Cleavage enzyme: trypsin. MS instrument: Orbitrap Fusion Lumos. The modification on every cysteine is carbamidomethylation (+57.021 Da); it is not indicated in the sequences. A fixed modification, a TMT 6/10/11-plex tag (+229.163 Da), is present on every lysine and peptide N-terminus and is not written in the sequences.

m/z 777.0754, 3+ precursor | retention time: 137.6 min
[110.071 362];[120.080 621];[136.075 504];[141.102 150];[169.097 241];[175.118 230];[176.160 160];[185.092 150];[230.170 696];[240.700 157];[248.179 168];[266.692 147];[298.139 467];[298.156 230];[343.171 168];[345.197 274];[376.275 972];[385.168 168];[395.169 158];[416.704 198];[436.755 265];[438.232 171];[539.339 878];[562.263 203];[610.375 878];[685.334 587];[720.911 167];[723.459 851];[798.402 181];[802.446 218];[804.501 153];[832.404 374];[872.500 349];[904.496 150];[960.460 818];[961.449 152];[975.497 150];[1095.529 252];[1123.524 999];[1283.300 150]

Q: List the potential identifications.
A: {"DPENFQYPAESVLAYK": 0.99}

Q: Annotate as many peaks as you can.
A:
ion	m/z
immonium F	120.080
immonium Y	136.075
internal-PA-CO	141.102
internal-PA	169.097
whole tag	230.170
internal-PAE	298.139
b1	345.197
y1	376.275
internal-PAES	385.168
y2	539.339
y3	610.375
b4	685.334
y4	723.459
b5	832.404
b6	960.460
a7	1095.529
b7	1123.524

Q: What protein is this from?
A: NAD(P)H dehydrogenase [quinone] 1 (NQO1, A0ABI7WB18), residues 62 to 77.

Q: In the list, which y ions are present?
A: y1, y2, y3 and y4.

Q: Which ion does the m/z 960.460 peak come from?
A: m/z 960.460 = b6; the first 6 residues (DPENFQ), charge 1+.